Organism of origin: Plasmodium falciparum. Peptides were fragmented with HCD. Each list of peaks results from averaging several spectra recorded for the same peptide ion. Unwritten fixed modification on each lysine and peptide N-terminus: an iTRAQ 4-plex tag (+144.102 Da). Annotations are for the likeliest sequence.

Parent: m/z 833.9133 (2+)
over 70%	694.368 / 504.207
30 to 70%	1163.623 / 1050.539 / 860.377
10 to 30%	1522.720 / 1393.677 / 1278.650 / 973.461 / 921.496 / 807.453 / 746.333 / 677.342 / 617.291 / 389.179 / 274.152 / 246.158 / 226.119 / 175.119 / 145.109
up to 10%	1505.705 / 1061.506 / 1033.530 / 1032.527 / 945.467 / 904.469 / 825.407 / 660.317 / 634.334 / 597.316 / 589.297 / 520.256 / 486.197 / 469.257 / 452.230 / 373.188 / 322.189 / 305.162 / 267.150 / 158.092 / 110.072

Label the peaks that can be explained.
175.119	y1
322.189	y2
469.257	y3
597.316	y4
694.368	y5
807.453	y6
921.496	y7
1050.539	y8
1163.623	y9
1278.650	y10
1393.677	y11
274.152	b1
389.179	b2
504.207	b3
617.291	b4
746.333	b5
860.377	b6
973.461	b7
158.092	y1-17
305.162	y2-17
452.230	y3-17
677.342	y5-17
904.469	y7-17
1032.527	y8-18
486.197	b3-18
246.158	a1
589.297	a4
945.467	a7
825.407	parent-17^2
226.119	int(PQ)
373.188	int(PQF)
520.256	int(PQFF)
145.109	tag ion
1033.530	y8-18+i

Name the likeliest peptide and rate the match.
1) EDDIENIPQFFR - 99%

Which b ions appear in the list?
b1, b2, b3, b4, b5, b6 and b7.

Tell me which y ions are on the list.
y1, y2, y3, y4, y5, y6, y7, y8, y9, y10 and y11.

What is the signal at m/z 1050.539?
m/z 1050.539: y8, the last 8 residues (ENIPQFFR), charge 1+.